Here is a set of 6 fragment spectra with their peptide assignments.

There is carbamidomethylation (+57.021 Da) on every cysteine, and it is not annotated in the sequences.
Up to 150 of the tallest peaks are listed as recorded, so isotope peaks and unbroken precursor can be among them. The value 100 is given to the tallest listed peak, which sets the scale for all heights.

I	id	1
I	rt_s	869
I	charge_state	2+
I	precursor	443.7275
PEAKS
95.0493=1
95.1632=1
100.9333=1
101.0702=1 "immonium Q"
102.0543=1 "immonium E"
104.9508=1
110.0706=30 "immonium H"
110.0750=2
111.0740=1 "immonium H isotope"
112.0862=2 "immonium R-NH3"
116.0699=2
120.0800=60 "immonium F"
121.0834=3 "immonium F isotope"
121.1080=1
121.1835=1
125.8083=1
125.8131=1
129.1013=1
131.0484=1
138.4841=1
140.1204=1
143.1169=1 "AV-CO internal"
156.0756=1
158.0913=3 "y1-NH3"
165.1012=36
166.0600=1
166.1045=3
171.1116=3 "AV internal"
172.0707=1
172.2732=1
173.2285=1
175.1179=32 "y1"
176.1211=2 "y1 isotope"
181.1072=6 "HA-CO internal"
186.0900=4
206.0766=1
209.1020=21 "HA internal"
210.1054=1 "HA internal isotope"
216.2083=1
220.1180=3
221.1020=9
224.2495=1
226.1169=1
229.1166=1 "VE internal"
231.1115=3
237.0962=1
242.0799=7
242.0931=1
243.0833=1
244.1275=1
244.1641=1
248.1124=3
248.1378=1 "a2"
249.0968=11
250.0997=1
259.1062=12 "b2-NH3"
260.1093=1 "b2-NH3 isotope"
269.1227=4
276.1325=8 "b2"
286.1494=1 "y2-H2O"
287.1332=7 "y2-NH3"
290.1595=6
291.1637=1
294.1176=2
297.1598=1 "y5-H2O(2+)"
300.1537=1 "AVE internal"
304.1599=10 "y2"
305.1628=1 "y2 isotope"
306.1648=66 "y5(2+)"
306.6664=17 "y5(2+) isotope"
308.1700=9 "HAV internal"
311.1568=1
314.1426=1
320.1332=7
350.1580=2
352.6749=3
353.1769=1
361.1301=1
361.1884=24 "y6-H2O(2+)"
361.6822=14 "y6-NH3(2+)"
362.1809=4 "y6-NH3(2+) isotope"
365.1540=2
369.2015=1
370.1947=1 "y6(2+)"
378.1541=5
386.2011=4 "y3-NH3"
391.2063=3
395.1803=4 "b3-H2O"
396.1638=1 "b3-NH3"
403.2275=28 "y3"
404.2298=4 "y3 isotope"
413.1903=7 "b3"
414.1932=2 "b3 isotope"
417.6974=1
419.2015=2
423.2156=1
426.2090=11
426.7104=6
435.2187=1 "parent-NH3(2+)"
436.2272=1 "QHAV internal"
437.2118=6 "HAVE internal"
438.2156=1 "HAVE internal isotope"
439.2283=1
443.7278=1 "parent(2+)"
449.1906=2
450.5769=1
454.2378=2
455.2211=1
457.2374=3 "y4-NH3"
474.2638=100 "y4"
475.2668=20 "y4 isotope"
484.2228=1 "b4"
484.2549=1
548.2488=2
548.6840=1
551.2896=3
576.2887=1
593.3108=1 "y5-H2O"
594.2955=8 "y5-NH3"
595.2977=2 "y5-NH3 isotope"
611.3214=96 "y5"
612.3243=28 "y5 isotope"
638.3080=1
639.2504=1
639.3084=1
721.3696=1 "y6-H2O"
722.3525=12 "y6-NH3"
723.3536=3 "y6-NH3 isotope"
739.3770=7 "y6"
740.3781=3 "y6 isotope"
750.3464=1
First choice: FQHAVER (confidence 0.99)
Theoretical neutral mass: 885.4457 Da | Bond coverage: 6 of 6

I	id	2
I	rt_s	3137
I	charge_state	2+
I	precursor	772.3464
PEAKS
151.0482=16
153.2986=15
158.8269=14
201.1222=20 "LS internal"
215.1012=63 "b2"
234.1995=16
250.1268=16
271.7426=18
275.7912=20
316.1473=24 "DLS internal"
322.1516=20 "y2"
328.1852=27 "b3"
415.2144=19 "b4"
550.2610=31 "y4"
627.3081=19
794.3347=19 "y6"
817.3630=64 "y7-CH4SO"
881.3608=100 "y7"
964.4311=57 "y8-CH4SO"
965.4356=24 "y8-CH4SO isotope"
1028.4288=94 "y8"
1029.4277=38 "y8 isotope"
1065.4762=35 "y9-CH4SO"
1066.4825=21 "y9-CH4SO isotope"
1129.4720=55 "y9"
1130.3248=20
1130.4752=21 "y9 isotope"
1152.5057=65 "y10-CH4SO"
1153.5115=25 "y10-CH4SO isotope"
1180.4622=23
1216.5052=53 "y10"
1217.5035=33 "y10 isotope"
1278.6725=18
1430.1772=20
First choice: VDLSTFSDEEVM(+15.99)R (confidence 0.99)
Theoretical neutral mass: 1542.6872 Da | Bond coverage: 8 of 12

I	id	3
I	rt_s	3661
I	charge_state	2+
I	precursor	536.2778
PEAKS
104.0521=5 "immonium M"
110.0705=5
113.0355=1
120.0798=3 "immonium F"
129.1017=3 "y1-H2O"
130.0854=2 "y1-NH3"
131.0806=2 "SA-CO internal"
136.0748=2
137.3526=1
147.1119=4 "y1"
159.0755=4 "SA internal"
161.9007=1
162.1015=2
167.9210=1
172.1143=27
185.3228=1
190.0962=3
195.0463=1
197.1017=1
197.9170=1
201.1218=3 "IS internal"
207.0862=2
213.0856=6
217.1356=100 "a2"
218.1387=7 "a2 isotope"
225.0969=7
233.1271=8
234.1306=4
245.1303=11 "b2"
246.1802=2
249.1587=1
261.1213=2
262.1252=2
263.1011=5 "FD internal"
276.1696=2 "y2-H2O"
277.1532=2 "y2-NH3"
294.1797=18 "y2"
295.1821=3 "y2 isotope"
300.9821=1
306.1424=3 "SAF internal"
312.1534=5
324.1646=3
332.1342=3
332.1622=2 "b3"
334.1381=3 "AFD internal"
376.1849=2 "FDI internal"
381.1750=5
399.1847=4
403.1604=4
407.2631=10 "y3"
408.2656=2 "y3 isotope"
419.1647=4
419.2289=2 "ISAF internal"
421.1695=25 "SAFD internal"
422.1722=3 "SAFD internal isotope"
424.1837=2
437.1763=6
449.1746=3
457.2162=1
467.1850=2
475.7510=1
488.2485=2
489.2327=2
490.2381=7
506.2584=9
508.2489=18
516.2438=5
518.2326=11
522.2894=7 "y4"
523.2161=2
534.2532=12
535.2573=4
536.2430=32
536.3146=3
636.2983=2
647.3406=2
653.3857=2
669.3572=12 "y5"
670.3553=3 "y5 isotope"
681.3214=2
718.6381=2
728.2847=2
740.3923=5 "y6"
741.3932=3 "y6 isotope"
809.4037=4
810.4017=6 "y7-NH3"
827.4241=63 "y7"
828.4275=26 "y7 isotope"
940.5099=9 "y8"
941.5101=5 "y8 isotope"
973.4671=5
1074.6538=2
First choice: MISAFDIFK (confidence 0.99)
Theoretical neutral mass: 1070.5471 Da | Bond coverage: 8 of 8

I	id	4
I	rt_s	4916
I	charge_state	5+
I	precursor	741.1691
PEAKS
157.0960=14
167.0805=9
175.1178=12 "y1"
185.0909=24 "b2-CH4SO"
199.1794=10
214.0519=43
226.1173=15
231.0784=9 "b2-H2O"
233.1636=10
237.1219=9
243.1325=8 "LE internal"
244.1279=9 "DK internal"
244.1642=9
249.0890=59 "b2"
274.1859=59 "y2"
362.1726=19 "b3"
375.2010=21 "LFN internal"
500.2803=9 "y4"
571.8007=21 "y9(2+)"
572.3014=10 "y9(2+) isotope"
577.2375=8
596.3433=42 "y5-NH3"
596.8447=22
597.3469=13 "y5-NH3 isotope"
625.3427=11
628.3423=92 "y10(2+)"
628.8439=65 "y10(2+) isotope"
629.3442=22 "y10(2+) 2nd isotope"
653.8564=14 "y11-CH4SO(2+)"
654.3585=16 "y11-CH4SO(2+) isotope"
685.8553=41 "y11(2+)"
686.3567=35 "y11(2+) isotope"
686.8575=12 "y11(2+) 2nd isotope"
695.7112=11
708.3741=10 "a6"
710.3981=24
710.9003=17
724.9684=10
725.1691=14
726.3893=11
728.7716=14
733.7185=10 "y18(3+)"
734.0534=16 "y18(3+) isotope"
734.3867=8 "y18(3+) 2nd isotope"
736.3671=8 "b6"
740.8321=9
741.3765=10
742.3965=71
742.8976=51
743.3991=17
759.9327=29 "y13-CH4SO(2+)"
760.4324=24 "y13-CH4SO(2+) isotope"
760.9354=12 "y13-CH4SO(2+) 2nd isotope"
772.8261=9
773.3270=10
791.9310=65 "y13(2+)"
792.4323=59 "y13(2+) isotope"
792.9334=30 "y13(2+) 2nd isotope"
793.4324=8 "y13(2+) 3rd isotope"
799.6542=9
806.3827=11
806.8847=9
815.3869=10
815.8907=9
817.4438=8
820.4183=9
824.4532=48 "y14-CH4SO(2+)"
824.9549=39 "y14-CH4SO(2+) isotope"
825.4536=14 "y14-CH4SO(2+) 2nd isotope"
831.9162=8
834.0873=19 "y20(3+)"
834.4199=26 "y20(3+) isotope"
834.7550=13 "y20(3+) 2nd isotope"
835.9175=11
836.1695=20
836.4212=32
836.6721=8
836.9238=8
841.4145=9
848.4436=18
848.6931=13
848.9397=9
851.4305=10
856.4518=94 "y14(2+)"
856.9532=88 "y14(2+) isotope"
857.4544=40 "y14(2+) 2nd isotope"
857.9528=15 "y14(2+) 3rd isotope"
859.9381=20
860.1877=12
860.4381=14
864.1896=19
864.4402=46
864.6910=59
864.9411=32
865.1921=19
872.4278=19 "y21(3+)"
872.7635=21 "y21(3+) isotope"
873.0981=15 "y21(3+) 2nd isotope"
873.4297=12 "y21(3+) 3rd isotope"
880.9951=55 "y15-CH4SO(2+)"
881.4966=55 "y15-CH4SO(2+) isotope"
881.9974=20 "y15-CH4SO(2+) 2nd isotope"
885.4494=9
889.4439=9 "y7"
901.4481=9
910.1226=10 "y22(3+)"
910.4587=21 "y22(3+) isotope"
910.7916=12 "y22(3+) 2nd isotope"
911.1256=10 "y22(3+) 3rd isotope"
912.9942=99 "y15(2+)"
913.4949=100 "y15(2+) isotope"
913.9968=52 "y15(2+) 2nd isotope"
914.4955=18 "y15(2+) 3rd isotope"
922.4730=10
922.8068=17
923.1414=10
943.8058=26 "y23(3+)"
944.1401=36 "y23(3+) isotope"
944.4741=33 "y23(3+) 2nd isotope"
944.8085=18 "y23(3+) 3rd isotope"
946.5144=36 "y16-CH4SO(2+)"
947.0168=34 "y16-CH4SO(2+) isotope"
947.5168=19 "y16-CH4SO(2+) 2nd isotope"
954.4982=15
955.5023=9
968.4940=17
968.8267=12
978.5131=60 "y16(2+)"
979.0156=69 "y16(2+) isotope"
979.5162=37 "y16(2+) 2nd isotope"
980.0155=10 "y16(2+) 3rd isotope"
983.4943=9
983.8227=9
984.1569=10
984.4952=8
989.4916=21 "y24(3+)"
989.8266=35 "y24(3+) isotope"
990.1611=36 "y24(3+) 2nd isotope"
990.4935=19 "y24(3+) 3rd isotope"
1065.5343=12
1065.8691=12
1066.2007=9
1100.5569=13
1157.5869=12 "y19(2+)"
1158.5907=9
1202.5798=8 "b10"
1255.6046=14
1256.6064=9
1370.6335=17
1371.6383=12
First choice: TM(+15.99)LFNIHTLDWDDKMLEVLDIPREM(+15.99)LPEVR (confidence 0.99)
Theoretical neutral mass: 3700.8303 Da | Bond coverage: 20 of 29

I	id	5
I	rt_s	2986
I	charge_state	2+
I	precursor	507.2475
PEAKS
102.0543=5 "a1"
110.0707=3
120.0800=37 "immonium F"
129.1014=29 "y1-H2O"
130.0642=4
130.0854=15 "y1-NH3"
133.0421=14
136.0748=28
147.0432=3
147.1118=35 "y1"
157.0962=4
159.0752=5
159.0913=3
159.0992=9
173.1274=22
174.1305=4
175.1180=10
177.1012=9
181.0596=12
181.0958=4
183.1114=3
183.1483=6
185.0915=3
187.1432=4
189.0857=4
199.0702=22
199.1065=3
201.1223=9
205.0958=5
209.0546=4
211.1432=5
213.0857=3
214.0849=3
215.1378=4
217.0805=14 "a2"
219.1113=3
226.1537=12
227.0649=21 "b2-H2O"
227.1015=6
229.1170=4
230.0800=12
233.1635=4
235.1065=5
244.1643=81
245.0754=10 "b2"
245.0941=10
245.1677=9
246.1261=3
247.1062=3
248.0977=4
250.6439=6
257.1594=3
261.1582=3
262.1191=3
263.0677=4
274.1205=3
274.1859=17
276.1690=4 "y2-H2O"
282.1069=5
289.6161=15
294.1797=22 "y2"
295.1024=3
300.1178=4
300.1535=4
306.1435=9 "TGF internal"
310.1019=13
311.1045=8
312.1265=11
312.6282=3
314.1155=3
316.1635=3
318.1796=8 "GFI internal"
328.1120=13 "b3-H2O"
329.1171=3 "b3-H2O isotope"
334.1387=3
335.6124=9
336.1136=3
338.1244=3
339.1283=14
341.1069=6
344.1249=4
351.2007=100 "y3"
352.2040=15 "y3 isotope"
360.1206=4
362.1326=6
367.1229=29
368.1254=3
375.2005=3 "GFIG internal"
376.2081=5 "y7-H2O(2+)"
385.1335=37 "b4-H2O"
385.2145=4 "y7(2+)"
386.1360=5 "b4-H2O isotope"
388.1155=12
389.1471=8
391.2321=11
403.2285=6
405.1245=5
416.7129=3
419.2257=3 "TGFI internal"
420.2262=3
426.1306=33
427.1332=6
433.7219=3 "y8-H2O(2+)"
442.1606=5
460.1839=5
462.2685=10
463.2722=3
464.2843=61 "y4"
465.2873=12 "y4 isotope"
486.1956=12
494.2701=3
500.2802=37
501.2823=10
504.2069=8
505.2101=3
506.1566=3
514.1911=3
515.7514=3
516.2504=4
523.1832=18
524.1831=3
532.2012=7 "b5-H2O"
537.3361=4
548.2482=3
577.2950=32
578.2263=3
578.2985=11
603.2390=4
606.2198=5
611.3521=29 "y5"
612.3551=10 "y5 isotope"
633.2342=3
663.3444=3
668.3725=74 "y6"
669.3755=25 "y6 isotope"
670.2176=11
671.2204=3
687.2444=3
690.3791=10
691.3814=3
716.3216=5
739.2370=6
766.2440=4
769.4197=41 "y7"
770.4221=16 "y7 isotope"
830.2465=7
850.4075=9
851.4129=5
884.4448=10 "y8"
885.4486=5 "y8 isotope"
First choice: EDTGFIGFK (confidence 0.99)
Theoretical neutral mass: 1012.4866 Da | Bond coverage: 8 of 8

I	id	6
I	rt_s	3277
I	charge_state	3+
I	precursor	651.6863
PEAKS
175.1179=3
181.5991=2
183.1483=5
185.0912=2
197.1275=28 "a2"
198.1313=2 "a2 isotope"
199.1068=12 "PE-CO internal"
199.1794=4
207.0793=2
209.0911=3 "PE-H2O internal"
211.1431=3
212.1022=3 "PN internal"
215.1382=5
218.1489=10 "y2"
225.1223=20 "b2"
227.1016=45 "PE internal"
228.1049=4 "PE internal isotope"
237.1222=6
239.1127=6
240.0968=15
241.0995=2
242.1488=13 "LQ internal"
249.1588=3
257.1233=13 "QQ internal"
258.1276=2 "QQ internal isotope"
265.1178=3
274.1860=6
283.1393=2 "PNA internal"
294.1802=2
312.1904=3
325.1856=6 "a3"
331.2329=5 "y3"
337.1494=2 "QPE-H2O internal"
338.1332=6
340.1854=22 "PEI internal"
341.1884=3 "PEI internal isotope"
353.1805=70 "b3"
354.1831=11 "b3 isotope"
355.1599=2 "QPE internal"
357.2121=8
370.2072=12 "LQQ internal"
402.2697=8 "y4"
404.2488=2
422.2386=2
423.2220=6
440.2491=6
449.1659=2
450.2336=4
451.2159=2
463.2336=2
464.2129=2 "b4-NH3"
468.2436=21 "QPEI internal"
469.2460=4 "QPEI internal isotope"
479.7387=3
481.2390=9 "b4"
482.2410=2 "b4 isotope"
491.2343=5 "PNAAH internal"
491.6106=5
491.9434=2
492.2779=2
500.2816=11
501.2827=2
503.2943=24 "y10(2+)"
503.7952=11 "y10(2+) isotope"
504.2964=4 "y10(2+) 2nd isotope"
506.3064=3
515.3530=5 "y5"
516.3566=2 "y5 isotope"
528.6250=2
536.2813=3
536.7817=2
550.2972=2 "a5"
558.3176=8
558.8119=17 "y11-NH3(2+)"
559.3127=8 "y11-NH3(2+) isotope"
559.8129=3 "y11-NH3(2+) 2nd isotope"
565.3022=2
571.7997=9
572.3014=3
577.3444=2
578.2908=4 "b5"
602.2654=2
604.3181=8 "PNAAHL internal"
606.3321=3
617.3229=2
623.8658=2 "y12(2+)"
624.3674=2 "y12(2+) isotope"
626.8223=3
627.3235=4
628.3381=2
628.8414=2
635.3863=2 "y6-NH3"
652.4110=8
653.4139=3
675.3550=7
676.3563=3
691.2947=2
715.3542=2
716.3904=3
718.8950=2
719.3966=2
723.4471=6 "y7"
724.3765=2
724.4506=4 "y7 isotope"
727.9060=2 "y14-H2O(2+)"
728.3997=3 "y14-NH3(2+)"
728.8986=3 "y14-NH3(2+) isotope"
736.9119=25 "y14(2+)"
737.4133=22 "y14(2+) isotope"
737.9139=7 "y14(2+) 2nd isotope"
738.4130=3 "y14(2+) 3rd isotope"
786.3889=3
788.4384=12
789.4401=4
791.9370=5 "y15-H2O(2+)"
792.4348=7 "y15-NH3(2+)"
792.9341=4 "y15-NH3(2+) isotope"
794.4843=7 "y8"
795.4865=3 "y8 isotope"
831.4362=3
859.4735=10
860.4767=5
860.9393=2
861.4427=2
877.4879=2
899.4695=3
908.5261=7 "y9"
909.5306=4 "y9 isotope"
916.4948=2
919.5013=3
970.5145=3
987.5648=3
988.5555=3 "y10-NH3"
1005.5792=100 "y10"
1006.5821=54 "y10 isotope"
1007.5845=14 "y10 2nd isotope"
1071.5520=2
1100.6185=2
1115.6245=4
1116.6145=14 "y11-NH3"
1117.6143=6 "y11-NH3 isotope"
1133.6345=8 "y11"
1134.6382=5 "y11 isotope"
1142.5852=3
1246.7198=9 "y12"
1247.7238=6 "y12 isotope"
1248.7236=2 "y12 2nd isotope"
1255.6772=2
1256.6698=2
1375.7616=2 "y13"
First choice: (-17.03)-QLQQPEIQPNAAHLALAK (confidence 0.99)
Theoretical neutral mass: 1952.0480 Da | Bond coverage: 14 of 17

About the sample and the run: The proteins had been digested by trypsin. Spectra were acquired by HCD fragmentation; the instrument was Orbitrap Fusion Lumos.